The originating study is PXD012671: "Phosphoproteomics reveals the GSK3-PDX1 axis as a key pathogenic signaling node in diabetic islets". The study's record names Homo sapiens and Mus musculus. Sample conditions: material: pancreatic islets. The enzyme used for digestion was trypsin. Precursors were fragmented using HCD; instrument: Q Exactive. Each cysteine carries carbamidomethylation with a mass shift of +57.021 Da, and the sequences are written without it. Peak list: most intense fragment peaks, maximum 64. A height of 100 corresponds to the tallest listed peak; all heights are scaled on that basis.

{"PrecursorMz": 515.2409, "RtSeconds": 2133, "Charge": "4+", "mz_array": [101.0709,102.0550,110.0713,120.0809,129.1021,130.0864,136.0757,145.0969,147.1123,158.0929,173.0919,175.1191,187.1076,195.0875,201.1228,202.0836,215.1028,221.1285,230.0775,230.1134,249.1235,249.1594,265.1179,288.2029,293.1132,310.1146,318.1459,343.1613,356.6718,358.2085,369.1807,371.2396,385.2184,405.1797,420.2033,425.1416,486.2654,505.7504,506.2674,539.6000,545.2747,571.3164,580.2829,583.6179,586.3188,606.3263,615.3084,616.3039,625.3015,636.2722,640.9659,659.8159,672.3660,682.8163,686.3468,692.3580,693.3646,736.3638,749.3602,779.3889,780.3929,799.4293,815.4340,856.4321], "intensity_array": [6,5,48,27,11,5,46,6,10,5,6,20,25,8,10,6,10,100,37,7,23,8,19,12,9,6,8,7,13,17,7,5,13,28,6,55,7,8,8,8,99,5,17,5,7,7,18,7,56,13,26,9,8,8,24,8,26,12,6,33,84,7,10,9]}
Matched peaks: 175.1191: y1 +R | 420.2033: y3 +MN | 636.2722: y5 +SE | 749.3602: y6 +I | 625.3015: y10(2+) | 682.8163: y11(2+) +N(deam) | 545.2747: y13(3+) +LR | 583.6179: y14(3+) +D | 640.9659: y16(3+) +GD | 195.0875: b2 +HG | 310.1146: b3 +D | 425.1416: b4 +D | 405.1797: b7(2+) +LRN(deam) | 158.0929: y1-17 | 385.2184: DLR internal | 486.2654: LRN(deam)T internal | 102.0550: imm E | 110.0713: imm H
Proposed peptides:
* HGDDLRN(deam)TRNEISEMNR	near certain
Modified residues: deamidation on N7
Elemental formula: C80H132N30O32S
Monoisotopic mass: 2056.9345 Da
Precursor mass error: +0.0 ppm
Backbone bonds with an ion: 10 of 16
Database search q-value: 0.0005
Protein: Keratin, type II cytoskeletal 7 (KRT7, P08729)
Protein's organism: Homo sapiens
Neutral mass: 2056.934 Da